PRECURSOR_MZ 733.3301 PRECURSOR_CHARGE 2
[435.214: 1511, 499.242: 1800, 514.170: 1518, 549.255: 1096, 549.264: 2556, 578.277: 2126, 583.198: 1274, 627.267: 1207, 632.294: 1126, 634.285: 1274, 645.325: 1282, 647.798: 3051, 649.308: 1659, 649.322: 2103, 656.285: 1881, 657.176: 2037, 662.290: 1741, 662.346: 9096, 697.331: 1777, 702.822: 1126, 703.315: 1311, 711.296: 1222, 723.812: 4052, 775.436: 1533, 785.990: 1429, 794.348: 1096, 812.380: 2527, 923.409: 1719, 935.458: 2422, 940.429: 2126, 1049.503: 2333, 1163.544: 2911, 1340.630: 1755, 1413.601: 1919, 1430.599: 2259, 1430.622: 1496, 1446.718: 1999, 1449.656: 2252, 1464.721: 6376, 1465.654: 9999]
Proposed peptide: GNMNNC[+57.0215]ILNNSSK - high
PTMs: carbamidomethylation on C6
Mass error: +0.5 ppm
Explained intensity: 41%
Observed mass: 1464.646 Da
Peak assignments: 435.214 y4; 549.264 y5; 662.346 y6; 775.436 y7; 935.458 y8; 1049.503 y9; 1163.544 y10; 647.798 y11(2+); 645.325 y6-17; 514.170 b5-17; 1465.654 p

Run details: The sample comes from Chryseobacterium nematophagum. Overnight culture supernatants were filtered and proteins precipitated with TCA, then digested with trypsin by FASP. Peptides were run by nanoLC on a C18 Aurora column coupled to a timsTOF HT in DDA-PASEF mode. The sample: material: culture supernatant (secreted proteins); genotype: wild type; time: overnight culture; extract: TCA precipitation. Protease for the digest: trypsin. Measured on timsTOF HT.